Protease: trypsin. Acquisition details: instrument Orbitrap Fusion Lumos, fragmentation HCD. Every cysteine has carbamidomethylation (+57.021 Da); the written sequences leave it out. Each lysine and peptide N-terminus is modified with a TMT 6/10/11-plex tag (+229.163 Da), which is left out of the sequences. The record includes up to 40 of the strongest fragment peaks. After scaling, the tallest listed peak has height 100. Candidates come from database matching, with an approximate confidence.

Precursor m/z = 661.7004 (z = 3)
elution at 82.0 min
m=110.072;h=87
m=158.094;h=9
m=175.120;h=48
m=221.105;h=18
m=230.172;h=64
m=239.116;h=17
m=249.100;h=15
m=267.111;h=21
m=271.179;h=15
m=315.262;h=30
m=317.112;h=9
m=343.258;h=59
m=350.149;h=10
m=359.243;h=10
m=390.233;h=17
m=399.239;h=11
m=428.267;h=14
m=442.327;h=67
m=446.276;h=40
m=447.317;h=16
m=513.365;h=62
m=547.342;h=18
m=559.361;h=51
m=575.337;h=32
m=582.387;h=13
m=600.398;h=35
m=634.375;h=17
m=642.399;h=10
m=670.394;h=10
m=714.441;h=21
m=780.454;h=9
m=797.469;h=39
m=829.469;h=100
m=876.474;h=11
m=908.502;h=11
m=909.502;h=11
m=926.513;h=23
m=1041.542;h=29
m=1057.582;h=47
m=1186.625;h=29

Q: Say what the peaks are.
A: 175.120 [y1 +R]; 359.243 [y3 +AI]; 446.276 [y4 +S]; 559.361 [y5 +I]; 797.469 [y7 +HT]; 399.239 [y7++]; 926.513 [y8 +E]; 1041.542 [y9 +D]; 343.258 [b1 +I]; 442.327 [b2 +V]; 513.365 [b3 +A]; 600.398 [b4 +S]; 714.441 [b5 +N]; 829.469 [b6 +D]; 1057.582 [b8 +LD]; 1186.625 [b9 +E]; 158.094 [y1-NH3]; 271.179 [y2-NH3]; 428.267 [y4-H2O]; 642.399 [y6-H2O]; 390.233 [y7-H2O++]; 908.502 [y8-H2O]; 582.387 [b4-H2O]; 315.262 [a1]; 221.105 [HT-H2O internal]; 239.116 [HT internal]; 249.100 [EH-H2O internal]; 267.111 [EH internal]; 317.112 [SND internal]; 110.072 [imm(H)]; 230.172 [cleaved tag]; 909.502 [y8-H2O isotope]

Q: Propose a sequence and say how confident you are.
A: IVASNDLDEHTISAIR
Est. probability: 99%

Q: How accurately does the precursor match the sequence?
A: Calculation gives m/z 661.6951, hence an error of +8.0 ppm.

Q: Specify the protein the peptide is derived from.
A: Nicotinate phosphoribosyltransferase (Dhaf_0797, B8FWX4), residues 285 to 300.

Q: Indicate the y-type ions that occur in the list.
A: y1, y3, y4, y5, y7, y8 and y9.

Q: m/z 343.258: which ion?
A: The ion observed at m/z 343.258 is b1. It represents the first residue (I), charge 1+.